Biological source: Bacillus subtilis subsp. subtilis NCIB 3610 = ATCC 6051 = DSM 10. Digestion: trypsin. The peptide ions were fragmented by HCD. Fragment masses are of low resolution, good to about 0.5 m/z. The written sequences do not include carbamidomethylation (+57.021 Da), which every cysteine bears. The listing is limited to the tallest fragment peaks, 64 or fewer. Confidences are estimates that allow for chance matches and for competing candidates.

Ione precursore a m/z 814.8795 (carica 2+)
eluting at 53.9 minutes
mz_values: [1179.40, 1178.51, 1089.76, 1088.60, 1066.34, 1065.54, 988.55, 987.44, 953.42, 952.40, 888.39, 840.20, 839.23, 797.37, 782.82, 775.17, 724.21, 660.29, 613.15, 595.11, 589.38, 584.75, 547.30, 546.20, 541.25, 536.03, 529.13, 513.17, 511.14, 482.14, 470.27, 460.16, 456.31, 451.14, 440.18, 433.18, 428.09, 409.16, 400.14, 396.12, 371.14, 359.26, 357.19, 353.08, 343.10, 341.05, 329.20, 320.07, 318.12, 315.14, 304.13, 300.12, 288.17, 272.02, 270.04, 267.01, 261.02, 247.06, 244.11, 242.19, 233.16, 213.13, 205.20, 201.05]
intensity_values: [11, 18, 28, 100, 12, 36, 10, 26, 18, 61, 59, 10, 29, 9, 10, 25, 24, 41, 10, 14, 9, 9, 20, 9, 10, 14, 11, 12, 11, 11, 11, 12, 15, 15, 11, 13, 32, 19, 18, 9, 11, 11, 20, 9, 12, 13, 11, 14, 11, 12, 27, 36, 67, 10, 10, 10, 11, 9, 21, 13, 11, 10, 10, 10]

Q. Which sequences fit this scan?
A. MDGM[Oxidation]LLLDEWYAR - high, 95%

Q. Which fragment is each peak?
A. 247.06 [b2+]; 304.13 [b3+]; 409.16 [y3+]; 433.18 [b4-H2O+]; 451.14 [b4+]; 546.20 [b5-H2O+]; 595.11 [y4+]; 724.21 [y5+]; 839.23 [y6+]; 840.20 [y6+ M+1]; 952.40 [y7+]; 953.42 [y7+ M+1]; 1065.54 [y8+]; 1178.51 [y9+]; 1179.40 [y9+ M+1]

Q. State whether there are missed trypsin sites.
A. None.

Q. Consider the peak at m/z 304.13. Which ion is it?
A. m/z 304.13 = b3+; the first 3 residues (MDG), charge 1+.

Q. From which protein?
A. Uncharacterized N-acetyltransferase YfmK (yfmK, O34536), residues 31 to 43.